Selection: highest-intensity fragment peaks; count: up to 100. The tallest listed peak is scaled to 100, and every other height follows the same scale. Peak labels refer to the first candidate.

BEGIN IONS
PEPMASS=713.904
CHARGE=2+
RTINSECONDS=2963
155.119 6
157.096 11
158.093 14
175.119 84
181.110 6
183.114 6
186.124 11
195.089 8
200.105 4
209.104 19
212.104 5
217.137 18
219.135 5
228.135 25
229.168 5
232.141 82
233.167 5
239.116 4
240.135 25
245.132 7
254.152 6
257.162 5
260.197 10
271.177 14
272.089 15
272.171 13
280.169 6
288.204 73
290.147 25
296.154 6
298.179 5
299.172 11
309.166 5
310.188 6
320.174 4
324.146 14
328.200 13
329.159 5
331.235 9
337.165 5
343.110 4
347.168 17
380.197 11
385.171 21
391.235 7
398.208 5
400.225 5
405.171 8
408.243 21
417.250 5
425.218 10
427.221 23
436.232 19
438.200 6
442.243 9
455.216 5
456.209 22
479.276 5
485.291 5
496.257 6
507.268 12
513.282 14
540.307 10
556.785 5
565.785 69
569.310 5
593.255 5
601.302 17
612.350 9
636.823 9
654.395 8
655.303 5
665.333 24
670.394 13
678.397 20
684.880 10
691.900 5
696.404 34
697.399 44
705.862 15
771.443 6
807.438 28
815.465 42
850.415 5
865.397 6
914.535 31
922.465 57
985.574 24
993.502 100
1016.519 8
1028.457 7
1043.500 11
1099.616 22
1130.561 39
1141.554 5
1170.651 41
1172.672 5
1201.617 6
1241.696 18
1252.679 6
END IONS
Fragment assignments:
175.119  y1
288.204  y2
417.250  y3
815.465  y7
408.243  y7(2+)
914.535  y8
985.574  y9
1099.616  y10
1170.651  y11
1241.696  y12
186.124  b1
257.162  b2
328.200  b3
442.243  b4
513.282  b5
612.350  b6
158.093  y1-NH3
271.177  y2-NH3
400.225  y3-NH3
696.404  y6-H2O
697.399  y6-NH3
240.135  b2-NH3
310.188  b3-H2O
425.218  b4-NH3
496.257  b5-NH3
229.168  a2
280.169  int VTP-H2O
298.179  int VTP
427.221  int PTVE
540.307  int PTVEL
Candidates, best first:
1. (+57.02)-KAANAVTPTVELR | 55%
2. K(+57.02)AANAVTPTVELR | 35%
The fragments leave the site open.
Precursor neutral mass: 1425.793 Da

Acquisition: Sampled organism(s): Bombyx mori. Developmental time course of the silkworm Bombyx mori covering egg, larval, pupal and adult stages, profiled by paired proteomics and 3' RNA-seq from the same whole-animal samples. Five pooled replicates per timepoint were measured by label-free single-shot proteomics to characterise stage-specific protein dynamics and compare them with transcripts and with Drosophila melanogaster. Sample conditions: material: whole animal; time: pupa, day 3 post-pupation; stage: pupa. Enzyme used for proteolysis: trypsin. Measured on Orbitrap Exploris 480 (HCD).